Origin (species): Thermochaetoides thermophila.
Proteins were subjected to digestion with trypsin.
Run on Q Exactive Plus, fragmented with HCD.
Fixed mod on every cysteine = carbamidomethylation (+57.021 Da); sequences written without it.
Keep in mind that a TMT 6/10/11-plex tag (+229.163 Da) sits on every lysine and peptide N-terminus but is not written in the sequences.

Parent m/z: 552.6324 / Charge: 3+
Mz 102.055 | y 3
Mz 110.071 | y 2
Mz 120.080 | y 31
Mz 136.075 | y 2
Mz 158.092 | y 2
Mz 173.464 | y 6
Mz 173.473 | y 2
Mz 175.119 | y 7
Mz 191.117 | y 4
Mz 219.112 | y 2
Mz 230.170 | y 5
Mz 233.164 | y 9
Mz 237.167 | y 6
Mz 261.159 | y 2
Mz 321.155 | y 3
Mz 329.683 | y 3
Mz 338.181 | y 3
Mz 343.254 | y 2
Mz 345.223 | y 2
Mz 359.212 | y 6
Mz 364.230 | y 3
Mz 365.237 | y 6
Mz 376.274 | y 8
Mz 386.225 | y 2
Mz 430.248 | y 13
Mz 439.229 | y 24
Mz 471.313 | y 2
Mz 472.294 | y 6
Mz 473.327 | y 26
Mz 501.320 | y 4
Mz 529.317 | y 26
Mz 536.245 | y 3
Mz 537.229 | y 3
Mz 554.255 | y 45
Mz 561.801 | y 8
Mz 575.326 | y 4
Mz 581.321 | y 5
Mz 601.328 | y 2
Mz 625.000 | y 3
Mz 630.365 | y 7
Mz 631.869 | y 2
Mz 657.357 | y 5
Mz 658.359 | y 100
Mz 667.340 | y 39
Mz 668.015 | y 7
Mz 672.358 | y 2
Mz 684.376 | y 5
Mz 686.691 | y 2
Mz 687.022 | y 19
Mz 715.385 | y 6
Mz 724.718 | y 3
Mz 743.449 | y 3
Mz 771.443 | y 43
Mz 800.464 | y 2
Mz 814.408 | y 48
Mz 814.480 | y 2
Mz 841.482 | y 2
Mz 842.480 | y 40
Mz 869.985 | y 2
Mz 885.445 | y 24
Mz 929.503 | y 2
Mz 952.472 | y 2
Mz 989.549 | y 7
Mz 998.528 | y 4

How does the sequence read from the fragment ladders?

The precursor is at m/z 552.6324, its charge is 3+, and its neutral mass is 1654.875 Da.

The y-ion series, read from the C-terminus, with a start of 19.018 (water plus a proton):
y1 175.119: +156.101 = R
y2 338.181: +163.062 = Y
y3 439.229: +101.048 = T
y4 554.255: +115.026 = D
y5 667.340: +113.085 = L/I
y6 814.408: +147.068 = F
y7 885.445: +71.037 = A
y8 998.528: +113.083 = L/I
Between the last y ion and the whole peptide (MH+): 657.35 = a gap (residues unknown)

b ladder from the N-terminus, baseline proton = 1.007:
b1 359.212: +358.205 = E with the terminal +229.16
b2 430.248: +71.036 = A
b3 529.317: +99.069 = V
b4 658.359: +129.042 = E
b5 771.443: +113.084 = L/I
b6 842.480: +71.037 = A
b7 989.549: +147.069 = F

The matched peptide reads EAVELAFIDTYR and has a calculated mass of 1654.877 Da. The mass differences alone cannot distinguish L from I.

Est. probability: 0.99
Explained peaks: [(658.359, "b4+"), (814.408, "y6+"), (554.255, "y4+"), (771.443, "b5+"), (842.480, "b6+"), (667.340, "y5+"), (120.080, "immonium F"), (529.317, "b3+"), (885.445, "y7+"), (439.229, "y3+"), (430.248, "b2+"), (233.164, "FI-CO internal"), (175.119, "y1+"), (989.549, "b7+"), (630.365, "a4+"), (359.212, "b1+"), (230.170, "cleaved tag"), (501.320, "a3+"), (191.117, "AF-CO internal"), (998.528, "y8+"), (321.155, "y2-NH3+"), (102.055, "immonium E"), (338.181, "y2+"), (537.229, "y4-NH3+"), (743.449, "a5+"), (536.245, "y4-H2O+"), (136.075, "immonium Y"), (219.112, "AF internal"), (814.480, "a6+"), (158.092, "y1-NH3+"), (261.159, "FI internal")]